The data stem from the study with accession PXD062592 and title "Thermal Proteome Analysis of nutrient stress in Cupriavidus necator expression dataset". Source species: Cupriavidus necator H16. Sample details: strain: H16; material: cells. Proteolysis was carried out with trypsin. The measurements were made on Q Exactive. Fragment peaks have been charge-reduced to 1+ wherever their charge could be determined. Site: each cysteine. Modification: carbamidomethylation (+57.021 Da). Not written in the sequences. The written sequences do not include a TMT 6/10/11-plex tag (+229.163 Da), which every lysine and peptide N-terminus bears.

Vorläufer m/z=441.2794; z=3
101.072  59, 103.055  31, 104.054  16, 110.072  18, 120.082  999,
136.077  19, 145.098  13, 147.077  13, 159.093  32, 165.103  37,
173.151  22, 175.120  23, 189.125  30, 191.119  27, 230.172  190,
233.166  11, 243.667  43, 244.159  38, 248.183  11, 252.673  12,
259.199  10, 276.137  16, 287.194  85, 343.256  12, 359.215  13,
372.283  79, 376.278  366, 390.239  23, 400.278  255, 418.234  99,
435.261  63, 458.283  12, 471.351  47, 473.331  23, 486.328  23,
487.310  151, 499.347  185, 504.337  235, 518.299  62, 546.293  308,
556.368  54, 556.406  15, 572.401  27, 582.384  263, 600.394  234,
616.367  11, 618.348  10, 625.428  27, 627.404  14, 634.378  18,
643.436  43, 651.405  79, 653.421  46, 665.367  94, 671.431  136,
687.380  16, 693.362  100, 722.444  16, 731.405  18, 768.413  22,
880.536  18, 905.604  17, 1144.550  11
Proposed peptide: GLVTAFQK
Chance of being right: 0.99
PTMs: only the fixed ones
Chemical formula: C56[13C]8H106N12[15N]2O15
Error: -0.6 ppm
Bond coverage: 7 of 7
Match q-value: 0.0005
Stretches of unproven order: none
What each peak is: 101.072 (immonium Q) | 120.082 (immonium F) | 230.172 (tag ion) | 244.159 (y2-NH3 2+) | 252.673 (y2 2+) | 259.199 (a1) | 276.137 (internal FQ) | 287.194 (b1) | 372.283 (a2) | 376.278 (y1) | 400.278 (b2) | 471.351 (a3) | 486.328 (y2-H2O) | 487.310 (y2-NH3) | 499.347 (b3) | 504.337 (y2) | 572.401 (a4) | 582.384 (b4-H2O) | 600.394 (b4) | 634.378 (y3-NH3) | 643.436 (a5) | 651.405 (y3) | 653.421 (b5-H2O) | 671.431 (b5) | 722.444 (y4)